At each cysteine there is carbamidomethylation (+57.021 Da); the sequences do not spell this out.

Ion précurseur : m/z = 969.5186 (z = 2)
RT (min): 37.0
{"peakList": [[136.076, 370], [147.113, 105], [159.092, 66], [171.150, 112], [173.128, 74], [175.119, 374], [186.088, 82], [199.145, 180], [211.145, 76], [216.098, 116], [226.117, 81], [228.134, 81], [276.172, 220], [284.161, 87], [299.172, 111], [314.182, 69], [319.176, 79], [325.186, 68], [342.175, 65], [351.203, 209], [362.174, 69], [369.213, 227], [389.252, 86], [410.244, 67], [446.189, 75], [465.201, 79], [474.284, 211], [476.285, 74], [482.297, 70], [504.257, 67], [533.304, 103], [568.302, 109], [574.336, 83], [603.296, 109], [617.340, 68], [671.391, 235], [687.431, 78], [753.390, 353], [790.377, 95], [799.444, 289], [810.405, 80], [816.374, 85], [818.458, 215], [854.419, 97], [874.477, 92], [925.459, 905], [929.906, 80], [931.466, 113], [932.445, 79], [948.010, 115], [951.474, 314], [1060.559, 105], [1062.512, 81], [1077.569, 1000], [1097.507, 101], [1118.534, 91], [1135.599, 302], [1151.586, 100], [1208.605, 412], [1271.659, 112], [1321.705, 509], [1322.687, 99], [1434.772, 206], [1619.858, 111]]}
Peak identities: 147.113 is y1 +K; 389.252 is y3 +NK; 476.285 is y4 +S; 533.304 is y5 +G; 753.390 is y7 +GY; 1077.569 is y10 +PNI; 1208.605 is y11 +M; 1321.705 is y12 +L; 1434.772 is y13 +I; 1619.858 is y15 +GQ; 874.477 is y16 2+ +K; 319.176 is b2 +(carb)-FK; 504.257 is b4 +GQ; 617.340 is b5 +I; 299.172 is internal GQI; 314.182 is internal KGQ; 325.186 is internal PNI; 136.076 is immonium Y
Peptide candidates:
- (carb)-FKGQILMPNIGYGSNKK [80%]
- FK(carb)GQILMPNIGYGSNKK [5%]
From protein: Large ribosomal subunit protein eL32 (Rpl32, P62911)
Location: 49-65
Observed mass: 1937.023 Da

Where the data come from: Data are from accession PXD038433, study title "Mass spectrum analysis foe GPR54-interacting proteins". The sample was taken from Mus musculus. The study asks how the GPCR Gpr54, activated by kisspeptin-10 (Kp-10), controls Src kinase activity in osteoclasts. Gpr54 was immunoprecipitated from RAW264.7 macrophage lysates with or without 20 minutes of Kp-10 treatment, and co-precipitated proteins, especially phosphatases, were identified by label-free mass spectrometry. Sample conditions: strain: RAW264.7; material: macrophage cell line whole-cell lysate; time: 20 minutes; extract: anti-Gpr54 immunoprecipitation, on-bead tryptic digest. Digestion of the proteins employed trypsin. Setup: Q Exactive, HCD.